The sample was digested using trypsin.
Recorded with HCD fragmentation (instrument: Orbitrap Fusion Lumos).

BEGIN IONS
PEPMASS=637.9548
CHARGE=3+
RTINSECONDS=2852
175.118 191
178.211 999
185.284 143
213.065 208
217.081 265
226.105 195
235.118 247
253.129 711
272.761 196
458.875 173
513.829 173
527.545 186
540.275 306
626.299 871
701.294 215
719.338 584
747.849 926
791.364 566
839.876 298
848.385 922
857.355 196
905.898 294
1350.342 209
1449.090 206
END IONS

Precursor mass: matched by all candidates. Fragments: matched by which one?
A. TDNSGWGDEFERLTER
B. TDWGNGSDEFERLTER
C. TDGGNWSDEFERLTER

TDNSGWGDEFERLTER, option A. Counting the matched b and y ions gives 9 for A, 5 for B and 6 for C.

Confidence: confident, 99%
Peak assignments: 175.12 is y1 +R, 540.28 is y8^2, 626.30 is y10^2 +GD, 719.34 is y11^2 +W, 747.85 is y12^2 +G, 791.36 is y13^2 +S, 848.39 is y14^2 +N, 905.90 is y15^2 +D, 217.08 is b2 +TD, 839.88 is y14-NH3^2